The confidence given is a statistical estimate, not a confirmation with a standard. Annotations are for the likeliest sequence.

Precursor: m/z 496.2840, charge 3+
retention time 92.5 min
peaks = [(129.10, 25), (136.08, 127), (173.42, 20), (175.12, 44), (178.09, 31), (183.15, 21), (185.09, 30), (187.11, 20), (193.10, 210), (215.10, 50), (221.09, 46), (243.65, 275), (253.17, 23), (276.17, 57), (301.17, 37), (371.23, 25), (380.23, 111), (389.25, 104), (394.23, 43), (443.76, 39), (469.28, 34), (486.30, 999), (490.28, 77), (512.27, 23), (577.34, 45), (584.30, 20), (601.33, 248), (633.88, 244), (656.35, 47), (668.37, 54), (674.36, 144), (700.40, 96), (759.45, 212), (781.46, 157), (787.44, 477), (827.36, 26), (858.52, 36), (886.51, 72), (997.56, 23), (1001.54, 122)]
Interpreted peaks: 175.12 = y1 | 276.17 = y2 | 389.25 = y3 | 486.30 = y4 | 243.65 = y4^2+ | 601.33 = y5 | 301.17 = y5^2+ | 700.40 = y6 | 997.56 = y9 | 577.34 = y10^2+ | 633.88 = y11^2+ | 221.09 = b2 | 490.28 = b4 | 674.36 = b6 | 787.44 = b7 | 394.23 = b7^2+ | 886.51 = b8 | 443.76 = b8^2+ | 1001.54 = b9 | 469.28 = y4-NH3 | 584.30 = y5-NH3 | 656.35 = b6-H2O | 193.10 = a2 | 759.45 = a7 | 858.52 = a8 | 185.09 = internal-PS | 187.11 = internal-VD-CO | 215.10 = internal-VD | 512.27 = internal-PSIVD | 136.08 = immonium Y
Candidates:
1. GYLRPSIVDPLTR: 0.99
Share of listed intensity explained: 89%
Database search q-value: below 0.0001
Source protein: Hydrolyase, tartrate alpha subunit/fumarate domain protein, Fe-S type (CLOSTASPAR_01200, C0CW46)
Protein's organism: [Clostridium] asparagiforme
Observed mass: 1485.830 Da
Residues the ladder does not order: G1-Y2, P5-S6

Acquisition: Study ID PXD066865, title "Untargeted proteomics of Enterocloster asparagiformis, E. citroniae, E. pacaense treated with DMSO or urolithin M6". Experimental condition: material: cell lysate; treatment: vehicle (DMSO); time: 4 h. The peptides result from digestion with trypsin. Data were collected on Orbitrap Fusion.